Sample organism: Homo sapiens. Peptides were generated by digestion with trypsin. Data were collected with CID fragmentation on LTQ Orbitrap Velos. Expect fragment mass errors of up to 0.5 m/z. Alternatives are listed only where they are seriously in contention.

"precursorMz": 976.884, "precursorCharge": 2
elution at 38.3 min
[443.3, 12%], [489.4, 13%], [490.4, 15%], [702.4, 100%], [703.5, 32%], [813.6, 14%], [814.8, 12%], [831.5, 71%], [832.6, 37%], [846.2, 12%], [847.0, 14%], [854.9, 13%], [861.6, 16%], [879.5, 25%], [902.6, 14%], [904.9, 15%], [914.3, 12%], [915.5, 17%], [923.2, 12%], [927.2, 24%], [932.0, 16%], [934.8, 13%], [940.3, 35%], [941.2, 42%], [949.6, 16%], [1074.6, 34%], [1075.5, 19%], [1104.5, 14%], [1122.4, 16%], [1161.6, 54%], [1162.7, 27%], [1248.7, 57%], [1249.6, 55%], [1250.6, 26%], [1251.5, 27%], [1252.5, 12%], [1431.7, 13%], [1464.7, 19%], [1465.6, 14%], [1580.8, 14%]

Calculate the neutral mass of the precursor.
1951.753 Da, which is the difference m/z − 1.00728 multiplied by 2.

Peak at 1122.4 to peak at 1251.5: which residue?
Observed 129.1, residue mass 129.0, matched to glutamate (E).

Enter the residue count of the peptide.
A total of 16 residues.

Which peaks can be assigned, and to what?
y4 (490.4) | y6 (702.4) | y7 (831.5) | y8 (1074.6) | y9 (1161.6) | y10 (1248.7) | y12 (1464.7) | y14^2 (854.9) | b4 (489.4) | b8 (879.5) | b9 (1122.4) | b10 (1251.5) | y7-18 (813.6) | y14-18^2 (846.2) | y15-18^2 (902.6) | b9-18 (1104.5) | y6 isotope (703.5) | y7 isotope (832.6) | y8 isotope (1075.5) | y9 isotope (1162.7) | y10 isotope (1249.6) | b10 isotope (1252.5) | y12 isotope (1465.6)

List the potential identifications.
MLEDSESSY[+79.9663]EPDELTK, probability 99%

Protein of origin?
Neogenin (NEO1, Q92859), residues 1428 to 1443.